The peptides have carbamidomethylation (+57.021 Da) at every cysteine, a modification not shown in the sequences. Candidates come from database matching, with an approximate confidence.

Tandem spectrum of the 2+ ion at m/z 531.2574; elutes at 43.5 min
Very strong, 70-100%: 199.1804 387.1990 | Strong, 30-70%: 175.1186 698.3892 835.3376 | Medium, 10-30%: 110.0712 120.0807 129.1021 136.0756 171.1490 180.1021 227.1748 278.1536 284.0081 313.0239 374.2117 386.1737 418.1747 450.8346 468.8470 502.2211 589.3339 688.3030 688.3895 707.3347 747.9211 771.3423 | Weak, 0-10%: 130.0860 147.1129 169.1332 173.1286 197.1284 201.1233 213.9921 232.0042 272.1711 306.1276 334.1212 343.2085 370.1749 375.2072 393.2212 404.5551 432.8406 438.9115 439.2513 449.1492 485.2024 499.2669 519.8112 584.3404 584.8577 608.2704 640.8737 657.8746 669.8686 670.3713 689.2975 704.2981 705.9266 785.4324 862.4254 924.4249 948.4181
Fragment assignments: 175.1186 [y1], 199.1804 [a2], 227.1748 [b2], 306.1276 [internal-M[Oxidation]W-CO], 334.1212 [internal-M[Oxidation]W], 370.1749 [y3-NH3], 374.2117 [b3], 386.1737 [y6-CH4SO(2+)], 387.1990 [y3], 418.1747 [y6(2+)], 449.1492 [internal-M[Oxidation]WD], 485.2024 [y4-NH3], 502.2211 [y4], 688.3030 [y5], 771.3423 [y6-CH4SO], 835.3376 [y6], 948.4181 [y7]
ID: LIM[Oxidation]WDPDR (very strong, 99%)
Modifications: oxidation on M3
Chemical formula: C47H72N12O14S
Calculated monoisotopic mass: 1060.5012 Da
Error: -0.9 ppm
Protein: MAGUK p55 subfamily member 2 (MPP2, Q14168)
Protein positions: 394-401
Species: Homo sapiens

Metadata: Organism(s): Homo sapiens. Protease: trypsin. The technique used to fragment the peptides was HCD.